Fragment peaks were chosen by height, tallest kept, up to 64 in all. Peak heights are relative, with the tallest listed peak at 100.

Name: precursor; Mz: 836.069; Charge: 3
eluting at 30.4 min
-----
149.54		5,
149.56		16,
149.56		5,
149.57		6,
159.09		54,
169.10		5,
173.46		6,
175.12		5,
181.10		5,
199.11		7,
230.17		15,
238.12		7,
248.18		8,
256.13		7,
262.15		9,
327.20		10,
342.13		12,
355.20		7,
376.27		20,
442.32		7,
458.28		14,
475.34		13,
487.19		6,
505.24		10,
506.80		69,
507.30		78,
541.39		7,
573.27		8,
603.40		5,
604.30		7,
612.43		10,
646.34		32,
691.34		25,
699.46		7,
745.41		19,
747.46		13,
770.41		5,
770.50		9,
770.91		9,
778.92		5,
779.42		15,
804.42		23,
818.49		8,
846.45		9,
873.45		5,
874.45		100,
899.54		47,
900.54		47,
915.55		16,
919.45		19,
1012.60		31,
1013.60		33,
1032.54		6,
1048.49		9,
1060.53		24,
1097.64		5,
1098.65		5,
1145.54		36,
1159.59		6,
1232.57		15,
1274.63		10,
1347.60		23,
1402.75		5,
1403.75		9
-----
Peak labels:
175.12	y1 +R
262.15	y2 +S
505.24	y4 +NE
604.30	y5 +V
691.34	y6 +S
804.42	y7 +L
919.45	y8 +D
1048.49	y9 +E
1145.54	y10 +P
573.27	y10++
1232.57	y11 +S
1347.60	y12 +D
646.34	b4
745.41	b5 +V
874.45	b6 +E
1060.53	b7 +W
1159.59	b8 +V
1274.63	b9 +D
846.45	a6
1032.54	a7
342.13	int PED
159.09	immonium W
230.17	cleaved tag
Top hit: [TMT6plex]-FGPDVEWVDSPEDLSVNESR (high)
PTMs: a TMT 6/10/11-plex tag on the N-terminus; Elemental formula: C107[13C]4H165N26[15N]O39; Calculated monoisotopic mass: 2505.1863 Da; Precursor neutral mass: 2505.185 Da; Order not fixed by the main ion series: F1-D4, N17-E18

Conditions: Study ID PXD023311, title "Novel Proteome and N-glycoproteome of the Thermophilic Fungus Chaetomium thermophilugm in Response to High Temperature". This one is from Thermochaetoides thermophila. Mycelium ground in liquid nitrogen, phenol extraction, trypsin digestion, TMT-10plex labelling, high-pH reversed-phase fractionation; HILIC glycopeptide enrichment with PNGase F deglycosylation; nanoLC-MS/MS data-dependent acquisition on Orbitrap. Enzyme used for proteolysis: trypsin. Fragmentation was carried out by HCD, with Q Exactive Plus as the instrument.